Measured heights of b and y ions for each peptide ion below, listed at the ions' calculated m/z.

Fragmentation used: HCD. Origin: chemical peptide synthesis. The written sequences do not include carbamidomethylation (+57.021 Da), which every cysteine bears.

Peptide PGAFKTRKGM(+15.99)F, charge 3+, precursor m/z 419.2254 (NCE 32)
579.808=100 <y10^2+>
155.081=28 <b2>
166.086=28 <y1>
515.779=24 <y8^2+>
442.245=22 <y7^2+>
755.387=22 <y6>
226.119=20 <b3>
551.297=17 <y9^2+>
883.482=15 <y7>
472.277=7 <b9^2+>
545.795=7 <b10^2+>
313.122=4 <y2>
373.187=4 <b4>
443.767=4 <b8^2+>
498.238=4 <y4>
654.339=4 <y5>
379.719=2 <b7^2+>
501.282=2 <b5>
1030.550=2 <y8>

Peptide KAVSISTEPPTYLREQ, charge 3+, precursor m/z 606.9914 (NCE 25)
502.264=100 <y8^2+>
816.446=37 <b8>
906.468=12 <y7>
147.076=10 <y1>
1003.521=8 <y8>
453.738=5 <y7^2+>
809.415=5 <y6>
499.324=4 <b5>
687.404=4 <b7>
708.367=4 <y5>
545.304=3 <y4>
408.727=2 <b8^2+>
432.220=2 <y3>
457.253=2 <b9^2+>
586.356=2 <b6>
299.208=1 <b3>
772.428=1 <b14^2+>
810.417=1 <y14^2+>

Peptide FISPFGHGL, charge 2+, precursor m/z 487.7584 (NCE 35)
714.357=100 <y7>
627.325=50 <y6>
326.182=43 <y3>
261.160=42 <b2>
314.166=34 <y6^2+>
383.204=32 <y4>
530.272=25 <y5>
132.102=8 <y1>
357.682=6 <y7^2+>
827.441=6 <y8>
189.123=4 <y2>
265.640=2 <y5^2+>

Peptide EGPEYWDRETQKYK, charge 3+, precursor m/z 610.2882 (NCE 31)
627.317=100 <y9^2+>
708.849=76 <y10^2+>
534.278=37 <y8^2+>
773.370=21 <y11^2+>
476.764=15 <y7^2+>
821.897=10 <y12^2+>
1067.548=9 <y8>
284.124=4 <b3>
850.407=4 <y13^2+>
952.521=4 <y7>
187.071=2 <b2>
1253.627=2 <y9>
413.167=1 <b4>

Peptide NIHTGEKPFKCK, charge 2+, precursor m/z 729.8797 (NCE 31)
616.316=100 <y10^2+>
1094.566=58 <y9>
307.143=54 <y2>
679.360=48 <y5>
365.193=43 <b3>
993.519=40 <y8>
1231.625=28 <y10>
656.827=16 <b11^2+>
780.400=16 <b7>
807.455=16 <y6>
466.241=15 <b4>
435.238=14 <y3>
147.113=12 <y1>
672.858=12 <y11^2+>
1152.616=12 <b10>
652.305=11 <b6>
547.787=8 <y9^2+>
1024.521=7 <b9>
228.134=6 <b2>
576.812=6 <b10^2+>
936.497=5 <y7>
582.307=4 <y4>
523.262=3 <b5>

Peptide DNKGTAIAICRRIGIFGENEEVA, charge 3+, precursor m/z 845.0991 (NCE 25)
1088.563=100 <y20^2+>
189.123=60 <y2>
1173.087=60 <b21^2+>

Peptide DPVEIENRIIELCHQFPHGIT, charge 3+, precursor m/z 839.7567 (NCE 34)
213.087=100 <b2>
312.155=68 <b3>
441.198=59 <b4>
524.283=55 <y5>
427.230=31 <y4>
477.238=25 <b8^2+>
997.494=19 <b16^2+>
1103.557=19 <y18^2+>
671.351=16 <y6>
923.959=16 <b15^2+>
1039.036=13 <y17^2+>
654.843=11 <b11^2+>
554.282=9 <b5>
936.469=9 <y8>
120.066=8 <y1>
533.780=8 <b9^2+>
982.494=8 <y16^2+>
1153.092=8 <y19^2+>
468.738=7 <y8^2+>
233.150=5 <y2>
791.401=5 <b13^2+>
799.410=5 <y7>
859.930=5 <b14^2+>
917.973=5 <y15^2+>
953.469=5 <b8>
1096.499=5 <y9>
590.322=4 <b10^2+>
605.295=4 <y10^2+>
1066.553=4 <b9>
548.753=3 <y9^2+>
683.325=3 <b6>
1179.637=3 <b10>
711.385=2 <b12^2+>
860.951=2 <y14^2+>
1046.020=2 <b17^2+>
1114.549=2 <b18^2+>
1143.060=2 <b19^2+>
1308.679=2 <b11>

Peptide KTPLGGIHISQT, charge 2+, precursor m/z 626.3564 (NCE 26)
1022.563=100 <y10>
511.785=81 <y10^2+>
230.150=48 <b2>
566.827=45 <b11^2+>
917.557=29 <b9>
812.426=20 <y8>
562.309=18 <y11^2+>
1004.589=16 <b10>
1123.611=16 <y11>
335.156=15 <y3>
804.473=14 <b8>
585.299=13 <y5>
248.124=11 <y2>
667.414=10 <b7>
402.740=9 <b8^2+>
459.282=9 <b9^2+>
120.066=8 <y1>
925.510=8 <y9>
755.405=6 <y7>
448.240=5 <y4>
440.287=2 <b4>

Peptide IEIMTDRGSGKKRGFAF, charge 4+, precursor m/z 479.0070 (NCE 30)
557.631=100 <y15^3+>
779.401=57 <y14^2+>
600.646=49 <y16^3+>
243.134=42 <b2>
713.881=38 <y13^2+>
519.937=32 <y14^3+>
166.086=26 <y1>
605.844=9 <y11^2+>
476.257=7 <y13^3+>
237.123=3 <y2>
404.232=3 <y11^3+>
597.314=3 <y5>
663.357=3 <y12^2+>
725.409=3 <y6>
835.943=2 <y15^2+>
356.218=1 <b3>
363.208=1 <y6^2+>
427.256=1 <y7^2+>
455.767=1 <y8^2+>
583.314=1 <b16^3+>

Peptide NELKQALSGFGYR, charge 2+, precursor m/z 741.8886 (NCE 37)
998.505=100 <y9>
870.447=84 <y8>
244.093=73 <b2>
1126.600=41 <y10>
686.326=37 <y6>
799.410=36 <y7>
357.177=26 <b3>
175.119=15 <y1>
599.294=15 <y5>
1239.684=12 <y11>
613.330=8 <b5>
620.346=8 <y11^2+>
684.867=7 <y12^2+>
395.204=6 <y3>
563.804=6 <y10^2+>
542.272=4 <y4>
338.182=3 <y2>
684.367=3 <b6>

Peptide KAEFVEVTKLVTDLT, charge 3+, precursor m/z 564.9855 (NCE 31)
120.066=100 <y1>
730.903=96 <b13^2+>
575.319=26 <b5>
803.430=23 <b7>
704.361=22 <b6>
904.477=18 <b8>
787.445=15 <b14^2+>
476.250=14 <b4>
573.332=14 <b10^2+>
233.150=10 <y2>
329.182=10 <b3>
622.866=10 <b11^2+>
673.390=10 <b12^2+>
1032.572=6 <b9>
200.139=5 <b2>
1145.656=4 <b10>
609.353=3 <y11^2+>

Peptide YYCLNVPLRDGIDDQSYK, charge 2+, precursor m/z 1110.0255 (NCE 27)
1406.691=100 <y12>
640.294=84 <y5>
946.962=78 <y16^2+>
525.267=66 <y4>
925.426=63 <y8>
1294.625=58 <b10>
813.360=55 <b6>
1579.757=50 <b13>
1694.784=38 <b14>
487.165=35 <b3>
1028.494=31 <y17^2+>
397.208=30 <y3>
310.176=26 <y2>
714.292=14 <b5>
955.441=14 <b16^2+>
866.947=13 <y15^2+>
1505.759=10 <y13>
1464.730=9 <b12>
755.321=8 <y6>

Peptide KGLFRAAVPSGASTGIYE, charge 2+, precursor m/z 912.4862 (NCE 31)
843.520=100 <b8>
700.886=94 <b15^2+>
311.124=60 <y2>
757.428=51 <b16^2+>
981.452=29 <y10>
838.960=20 <b17^2+>
578.335=19 <b12^2+>
1400.765=16 <b15>
1155.663=14 <b12>
744.452=13 <b7>
621.851=12 <b13^2+>
672.375=12 <b14^2+>
1513.849=12 <b16>
1242.695=8 <b13>
148.060=6 <y1>
602.377=5 <b5>
1084.626=5 <b11>
1343.743=5 <b14>
424.208=4 <y3>
582.277=4 <y5>
1027.605=4 <b10>
470.790=3 <b9^2+>
542.817=3 <b11^2+>
669.309=3 <y6>
940.573=3 <b9>
186.124=2 <b2>
446.276=2 <b4>
481.229=2 <y4>
514.306=2 <b10^2+>
884.400=2 <y9>
1080.521=2 <y11>
1378.696=2 <y14>
299.208=1 <b3>